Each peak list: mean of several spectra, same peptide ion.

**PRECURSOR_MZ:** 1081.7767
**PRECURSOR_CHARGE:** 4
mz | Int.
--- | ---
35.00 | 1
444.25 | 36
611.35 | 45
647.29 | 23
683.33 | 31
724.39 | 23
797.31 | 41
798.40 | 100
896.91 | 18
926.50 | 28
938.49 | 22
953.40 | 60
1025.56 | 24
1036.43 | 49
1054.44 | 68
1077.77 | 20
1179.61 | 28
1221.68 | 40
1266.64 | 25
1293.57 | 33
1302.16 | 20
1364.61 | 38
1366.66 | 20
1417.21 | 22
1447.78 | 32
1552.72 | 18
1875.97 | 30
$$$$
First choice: DNETAHEGVTPAAAQTQASSPEQKPETTPEPVVKPAADAEPK
Confidence: 0.90
Next best: n/a
Mods: none
Monoisotopic mass: 4323.0779 Da
Intensity explained: 87%
Cleavages seen: 15 of 41
Interpreted peaks: y8+ (798.40), b10+ (1054.44), b9+ (953.40), b10-H2O+ (1036.43), y12++ (611.35), b7+ (797.31), y12+ (1221.68), b14+ (1364.61), y4+ (444.25), b13+ (1293.57), y14+ (1447.78), y18+ (1875.97), y9+ (926.50), y22++ (1179.61), y24++ (1266.64), y10+ (1025.56), b13++ (647.29), y14++ (724.39), y18++ (938.49), y25++ (1302.16), b18++ (896.91)

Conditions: This one is from Escherichia coli. Ions fragmented via HCD.